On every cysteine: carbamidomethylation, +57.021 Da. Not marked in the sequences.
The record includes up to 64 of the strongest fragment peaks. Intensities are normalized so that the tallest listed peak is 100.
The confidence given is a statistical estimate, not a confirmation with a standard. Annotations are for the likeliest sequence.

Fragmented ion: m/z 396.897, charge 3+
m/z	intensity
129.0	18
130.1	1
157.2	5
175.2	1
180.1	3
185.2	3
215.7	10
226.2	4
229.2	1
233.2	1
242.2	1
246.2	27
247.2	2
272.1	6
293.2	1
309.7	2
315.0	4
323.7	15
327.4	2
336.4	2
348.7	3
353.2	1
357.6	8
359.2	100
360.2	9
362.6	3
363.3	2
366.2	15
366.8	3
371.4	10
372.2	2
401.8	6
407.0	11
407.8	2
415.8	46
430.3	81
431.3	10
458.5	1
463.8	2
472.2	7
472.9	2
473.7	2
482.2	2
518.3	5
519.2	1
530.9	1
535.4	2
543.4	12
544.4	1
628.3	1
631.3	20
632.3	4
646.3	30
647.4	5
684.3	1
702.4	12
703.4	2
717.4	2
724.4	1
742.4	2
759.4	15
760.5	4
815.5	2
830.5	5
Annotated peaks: 246.2 (y2 +AR) | 359.2 (y3 +I) | 180.1 (y3++) | 430.3 (y4 +A) | 215.7 (y4++) | 543.4 (y5 +L) | 272.1 (y5++) | 482.2 (y8++ +YEQ) | 226.2 (b2 +KP) | 518.3 (b4 +YE) | 646.3 (b5 +Q) | 323.7 (b5++) | 759.4 (b6 +L) | 830.5 (b7 +A) | 415.8 (b7++) | 472.2 (b8++ +I) | 157.2 (y1-H2O) | 371.4 (b6-H2O++) | 360.2 (y3 iso1) | 431.3 (y4 iso1) | 519.2 (b4 iso1) | 544.4 (y5 iso1) | 647.4 (b5 iso1) | 760.5 (b6 iso1)
Best candidate: KPYEQLAIAR (almost certain)
Mods: none | Chemical formula: C54H89N15O15 | Calculated monoisotopic mass: 1187.6663 Da | Intensity explained: 73% | Cleavages seen: 6 of 9 | Protein match: Lipoprotein (MXAN_5683, Q1D0K2) | Precursor neutral mass: 1187.669 Da | Order not shown by the fragments: K1-P2, Y3-E4, A9-R10

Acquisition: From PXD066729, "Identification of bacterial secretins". The sample: organism: Microcoleus autumnalis (Phormidium autumnale); material: cell envelope. Enzymatic digestion was performed using trypsin. Instrument and fragmentation method: LTQ Orbitrap Elite, CID. Fragment tolerance: 0.5 m/z.